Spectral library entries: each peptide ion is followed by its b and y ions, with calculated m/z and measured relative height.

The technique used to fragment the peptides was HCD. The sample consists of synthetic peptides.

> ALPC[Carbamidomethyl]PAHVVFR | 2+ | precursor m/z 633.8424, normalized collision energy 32
(175.12 | 5) y1
(185.13 | 5) b2
(282.18 | 5) b3
(322.19 | 2) y2
(329.20 | 4) y5^2
(364.71 | 1) y6^2
(413.24 | 17) y7^2
(421.26 | 4) y3
(493.26 | 16) y8^2
(520.32 | 5) y4
(541.78 | 48) y9^2
(598.32 | 2) y10^2
(657.38 | 7) y5
(728.42 | 5) y6
(825.47 | 100) y7
(985.50 | 10) y8
(1082.56 | 29) y9

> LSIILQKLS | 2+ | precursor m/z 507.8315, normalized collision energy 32
(106.05 | 12) y1
(201.12 | 76) b2
(219.13 | 11) y2
(294.69 | 2) y5^2
(314.21 | 51) b3
(347.23 | 70) y3
(351.23 | 4) y6^2
(398.77 | 2) b7^2
(407.77 | 2) y7^2
(427.29 | 32) b4
(475.29 | 40) y4
(540.38 | 6) b5
(588.37 | 100) y5
(668.43 | 8) b6
(701.46 | 70) y6
(796.53 | 28) b7
(814.54 | 24) y7
(901.57 | 30) y8
(909.61 | 5) b8

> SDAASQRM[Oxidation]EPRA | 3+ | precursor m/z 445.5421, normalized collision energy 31
(203.07 | 53) b2
(274.10 | 15) b3
(343.21 | 57) y3
(388.20 | 2) y6^2
(452.23 | 6) y7^2
(472.25 | 2) y4
(495.74 | 48) y8^2
(531.26 | 62) y9^2
(566.78 | 100) y10^2
(619.29 | 2) y5
(624.29 | 28) y11^2

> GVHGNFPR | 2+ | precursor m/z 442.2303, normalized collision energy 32
(175.12 | 5) y1
(272.17 | 10) y2
(294.16 | 8) b3
(355.17 | 2) b7^2
(364.19 | 95) y6^2
(419.24 | 5) y3
(533.28 | 16) y4
(590.30 | 100) y5
(727.36 | 26) y6

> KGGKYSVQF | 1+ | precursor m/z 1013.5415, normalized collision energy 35
(166.09 | 3) y1
(186.12 | 29) b2
(243.15 | 27) b3
(294.14 | 10) y2
(371.24 | 100) b4
(393.21 | 3) y3
(534.30 | 33) b5
(621.34 | 43) b6
(643.31 | 3) y5
(720.40 | 90) b7
(771.40 | 8) y6
(828.43 | 6) y7
(848.46 | 45) b8
(885.45 | 12) y8

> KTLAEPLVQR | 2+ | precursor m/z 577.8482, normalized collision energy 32
(175.12 | 9) y1
(230.15 | 13) b2
(303.18 | 4) y2
(306.70 | 2) y5^2
(343.23 | 7) b3
(402.25 | 3) y3
(414.27 | 6) b4
(515.33 | 5) y4
(543.31 | 13) b5
(612.38 | 100) y5
(741.43 | 35) y6
(753.45 | 2) b7
(812.46 | 67) y7
(852.52 | 3) b8
(925.55 | 85) y8
(980.58 | 1) b9
(1026.59 | 82) y9